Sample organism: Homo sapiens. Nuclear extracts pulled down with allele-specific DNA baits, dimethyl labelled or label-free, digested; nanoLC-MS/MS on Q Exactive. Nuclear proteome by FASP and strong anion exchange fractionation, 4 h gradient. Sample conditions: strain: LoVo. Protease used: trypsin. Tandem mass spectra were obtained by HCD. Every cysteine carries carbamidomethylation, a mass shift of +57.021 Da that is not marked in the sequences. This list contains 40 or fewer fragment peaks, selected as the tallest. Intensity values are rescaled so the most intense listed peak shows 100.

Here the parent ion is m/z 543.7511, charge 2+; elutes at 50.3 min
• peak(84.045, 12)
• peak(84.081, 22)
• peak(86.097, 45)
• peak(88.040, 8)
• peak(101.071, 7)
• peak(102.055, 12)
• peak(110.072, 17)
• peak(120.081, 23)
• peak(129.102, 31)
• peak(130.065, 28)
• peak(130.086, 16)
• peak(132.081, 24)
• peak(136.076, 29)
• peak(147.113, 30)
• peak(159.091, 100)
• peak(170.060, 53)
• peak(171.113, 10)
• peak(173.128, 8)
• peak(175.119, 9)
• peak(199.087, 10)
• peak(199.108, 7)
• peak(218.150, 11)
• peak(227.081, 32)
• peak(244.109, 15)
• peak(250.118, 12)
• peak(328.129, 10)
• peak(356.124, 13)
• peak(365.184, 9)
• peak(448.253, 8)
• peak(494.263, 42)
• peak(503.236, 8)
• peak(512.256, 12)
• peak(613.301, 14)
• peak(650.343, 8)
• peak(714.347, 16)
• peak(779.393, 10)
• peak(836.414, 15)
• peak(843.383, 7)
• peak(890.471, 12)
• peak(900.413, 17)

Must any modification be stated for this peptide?
Yep: oxidation on M7.

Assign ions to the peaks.
immonium E-H2O	84.045
immonium K-NH3	84.081
immonium E	102.055
immonium F	120.081
y1-H2O	129.102
y1-NH3	130.086
y1	147.113
immonium W	159.091
y2	218.150
b2	244.109
y3	365.184
y4-CH4SO	448.253
y4	512.256
y5	613.301
y6	714.347
y7-CH4SO	779.393
y8-CH4SO	836.414
y7	843.383
y8	900.413

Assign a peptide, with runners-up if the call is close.
WGETTFM(+15.99)AK
Reliability: high

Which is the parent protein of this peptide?
Wings apart-like protein homolog (WAPL, Q7Z5K2), residues 35 to 43.

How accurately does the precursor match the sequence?
With a calculated m/z of 543.7499, the error comes to +2.3 ppm.

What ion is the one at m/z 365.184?
m/z 365.184 is identified as y3, representing the last 3 residues (MAK), charge 1+.